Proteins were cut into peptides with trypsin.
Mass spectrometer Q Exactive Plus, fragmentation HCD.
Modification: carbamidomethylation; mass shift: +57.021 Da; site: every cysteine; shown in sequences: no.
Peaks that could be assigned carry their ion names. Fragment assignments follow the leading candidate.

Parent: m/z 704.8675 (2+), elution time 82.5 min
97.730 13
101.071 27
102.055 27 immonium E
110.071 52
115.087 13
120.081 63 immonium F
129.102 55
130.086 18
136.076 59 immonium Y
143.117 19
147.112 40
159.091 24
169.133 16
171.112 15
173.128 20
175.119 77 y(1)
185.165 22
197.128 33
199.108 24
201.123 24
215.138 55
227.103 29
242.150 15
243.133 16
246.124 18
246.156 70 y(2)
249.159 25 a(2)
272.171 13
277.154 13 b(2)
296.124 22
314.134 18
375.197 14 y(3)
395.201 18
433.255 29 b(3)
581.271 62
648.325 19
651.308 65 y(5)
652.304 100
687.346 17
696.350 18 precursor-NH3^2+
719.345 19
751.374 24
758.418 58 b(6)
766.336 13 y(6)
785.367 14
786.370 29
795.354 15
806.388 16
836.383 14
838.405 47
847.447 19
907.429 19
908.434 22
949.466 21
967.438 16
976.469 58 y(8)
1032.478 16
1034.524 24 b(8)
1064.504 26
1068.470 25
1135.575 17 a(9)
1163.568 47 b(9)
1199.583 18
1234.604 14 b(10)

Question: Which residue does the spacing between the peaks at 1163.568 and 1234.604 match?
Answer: The peaks are 71.036 apart, matching alanine (A) with residue mass 71.037.

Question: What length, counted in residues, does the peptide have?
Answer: 11 residues in total.

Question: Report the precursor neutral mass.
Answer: Using (m/z − 1.00728) × 2, the mass is 1407.720 Da.

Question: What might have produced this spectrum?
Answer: YLRPLDFEEAR - 99%

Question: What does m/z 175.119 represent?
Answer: The ion y(1) accounts for m/z 175.119: the last residue (R), charge 1+.